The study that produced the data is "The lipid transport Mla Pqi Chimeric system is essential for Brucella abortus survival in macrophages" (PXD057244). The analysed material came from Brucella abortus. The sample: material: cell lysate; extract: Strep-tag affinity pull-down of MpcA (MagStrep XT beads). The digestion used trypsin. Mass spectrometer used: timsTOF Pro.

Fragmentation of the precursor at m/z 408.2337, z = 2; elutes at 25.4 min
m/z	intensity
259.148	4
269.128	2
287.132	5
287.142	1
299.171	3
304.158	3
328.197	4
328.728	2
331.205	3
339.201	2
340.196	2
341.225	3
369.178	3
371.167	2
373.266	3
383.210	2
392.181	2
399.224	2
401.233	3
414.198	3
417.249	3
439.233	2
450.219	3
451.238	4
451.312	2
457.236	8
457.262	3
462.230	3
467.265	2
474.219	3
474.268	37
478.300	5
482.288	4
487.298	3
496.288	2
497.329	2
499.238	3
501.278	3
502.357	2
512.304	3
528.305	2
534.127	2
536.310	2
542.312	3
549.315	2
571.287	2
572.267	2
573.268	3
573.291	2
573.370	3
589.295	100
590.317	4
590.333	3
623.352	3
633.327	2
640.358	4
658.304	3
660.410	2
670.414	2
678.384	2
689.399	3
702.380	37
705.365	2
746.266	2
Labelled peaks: 417.249: y3, 474.268: y4, 589.295: y5, 702.380: y6, 399.224: b4, 512.304: b5, 287.132: y2-NH3, 457.236: y4-NH3, 571.287: y5-H2O, 572.267: y5-NH3
Leading candidate: LLDGLER 0.99
Mods: none | Calculated mass: 814.4549 Da | Mass error: -2.5 ppm | Matched intensity: 59% | Backbone bonds with an ion: 5 of 6 | Observed mass: 814.453 Da | Order not shown by the fragments: E6-R7